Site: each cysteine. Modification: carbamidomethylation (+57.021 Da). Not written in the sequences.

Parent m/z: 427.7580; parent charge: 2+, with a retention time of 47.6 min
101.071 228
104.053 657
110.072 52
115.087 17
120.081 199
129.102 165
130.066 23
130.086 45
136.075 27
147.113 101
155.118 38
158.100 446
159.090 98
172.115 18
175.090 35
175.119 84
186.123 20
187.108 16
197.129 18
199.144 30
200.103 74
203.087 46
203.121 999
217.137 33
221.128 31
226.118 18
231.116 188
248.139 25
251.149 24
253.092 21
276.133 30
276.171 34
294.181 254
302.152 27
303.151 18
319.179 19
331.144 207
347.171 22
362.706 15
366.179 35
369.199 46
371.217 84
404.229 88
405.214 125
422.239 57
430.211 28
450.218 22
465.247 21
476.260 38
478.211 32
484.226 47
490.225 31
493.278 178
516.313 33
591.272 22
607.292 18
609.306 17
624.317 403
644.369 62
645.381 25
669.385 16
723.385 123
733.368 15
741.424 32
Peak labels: y1 = 175.119 | y4 = 516.313 | y5 = 644.369 | y6 = 741.424 | y6^2 = 371.217 | y6-NH3^2 = 362.706 | Imm-Q = 101.071
Match: IPQDIIR
Probability correct: 0.90
Other contenders: none
Modifications: none
Theoretical neutral mass: 853.5022 Da
Source protein: Lipoprotein (Rmet_1069, Q1LPH1)
Protein positions: 164-170
Measured neutral mass: 853.501 Da
Likely co-fragmented peptide: MVMAQFK [z=2] - y1 = 147.113 | b2 = 231.116 | y2 = 294.181 | y3 = 422.239 | y4 = 493.278 | y5 = 624.317 | y6 = 723.385

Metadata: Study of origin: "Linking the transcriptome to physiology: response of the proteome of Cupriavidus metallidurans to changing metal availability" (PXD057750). The sample was obtained from Cupriavidus metallidurans CH34. The proteins underwent trypsin digestion. The mass spectrometer used was Orbitrap Exploris 480, with HCD as the fragmentation method.